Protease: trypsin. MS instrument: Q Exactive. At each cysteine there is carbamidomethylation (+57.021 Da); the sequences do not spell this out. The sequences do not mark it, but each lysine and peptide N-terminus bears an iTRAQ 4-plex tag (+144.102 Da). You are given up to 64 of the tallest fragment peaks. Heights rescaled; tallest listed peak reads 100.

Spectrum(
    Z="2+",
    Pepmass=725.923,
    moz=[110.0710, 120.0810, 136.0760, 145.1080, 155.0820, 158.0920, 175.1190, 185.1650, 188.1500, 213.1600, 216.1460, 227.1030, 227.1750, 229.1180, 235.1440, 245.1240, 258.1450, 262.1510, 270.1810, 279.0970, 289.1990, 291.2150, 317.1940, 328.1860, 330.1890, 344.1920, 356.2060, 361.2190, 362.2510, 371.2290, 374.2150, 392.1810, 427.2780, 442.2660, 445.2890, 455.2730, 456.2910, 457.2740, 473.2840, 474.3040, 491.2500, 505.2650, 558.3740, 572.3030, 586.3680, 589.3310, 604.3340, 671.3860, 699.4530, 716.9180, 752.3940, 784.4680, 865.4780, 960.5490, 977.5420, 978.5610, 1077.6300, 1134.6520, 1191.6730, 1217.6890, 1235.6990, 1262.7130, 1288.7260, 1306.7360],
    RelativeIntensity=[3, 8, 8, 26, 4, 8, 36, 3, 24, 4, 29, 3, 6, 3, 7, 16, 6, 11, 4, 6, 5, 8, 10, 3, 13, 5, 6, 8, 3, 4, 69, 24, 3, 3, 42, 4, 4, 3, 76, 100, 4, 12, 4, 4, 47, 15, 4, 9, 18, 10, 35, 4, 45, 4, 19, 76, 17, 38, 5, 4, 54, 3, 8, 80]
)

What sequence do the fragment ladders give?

For precursor m/z 725.923 and charge 2+: neutral mass 1449.831 Da.

Series: y; read from: C-terminus; start: water plus a proton (19.018):
y1 175.1190: +156.1012 = R
y2 262.1510: +87.0320 = S
y3 361.2190: +99.0680 = V
y4 474.3040: +113.0850 = L/I
y5 589.3310: +115.0270 = D
y6 752.3940: +163.0630 = Y
y7 865.4780: +113.0840 = L/I
y8 978.5610: +113.0830 = L/I
y9 1077.6300: +99.0690 = V
y10 1134.6520: +57.0220 = G
y11 1235.6990: +101.0470 = T
End of the y ladder to MH+: 215.14 = A with the terminal +144.10

b ladder (N-terminus first), start = proton (1.007):
b1 216.1460: +215.1387 = A with the terminal +144.10
b2 317.1940: +101.0480 = T
b3 374.2150: +57.0210 = G
b4 473.2840: +99.0690 = V
b5 586.3680: +113.0840 = L/I
b6 699.4530: +113.0850 = L/I
b8 977.5420: +278.0890 = a mass that would fit D + Y, or F + M, or M + M(+15.99)

ATGVLLYDLVSR matches; calculated mass 1449.831 Da. Note that the steps do not separate L from I.

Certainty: 99%
Labelled peaks: 136.0760 -> imm. Y, 145.1080 -> intact tag, 158.0920 -> y1-NH3, 175.1190 -> y1, 185.1650 -> VL-CO internal, 188.1500 -> a1, 213.1600 -> VL internal, 216.1460 -> b1, 227.1750 -> LL internal, 229.1180 -> DL internal, 245.1240 -> y2-NH3, 258.1450 -> TGV internal, 262.1510 -> y2, 270.1810 -> GVL internal, 279.0970 -> YD internal, 289.1990 -> a2, 317.1940 -> b2, 328.1860 -> DLV internal, 344.1920 -> y3-NH3, 356.2060 -> b3-H2O, 361.2190 -> y3, 371.2290 -> TGVL internal, 374.2150 -> b3, 392.1810 -> LYD internal, 445.2890 -> a4, 455.2730 -> b4-H2O, 456.2910 -> y4-H2O, 457.2740 -> y4-NH3, 473.2840 -> b4, 474.3040 -> y4, 491.2500 -> YDLV internal, 505.2650 -> LLYD internal, 558.3740 -> a5, 572.3030 -> y5-NH3, 586.3680 -> b5, 589.3310 -> y5, 699.4530 -> b6, 716.9180 -> precursor-H2O++, 752.3940 -> y6, 865.4780 -> y7, 960.5490 -> y8-H2O, 977.5420 -> b8, 978.5610 -> y8, 1077.6300 -> y9, 1134.6520 -> y10, 1217.6890 -> y11-H2O, 1235.6990 -> y11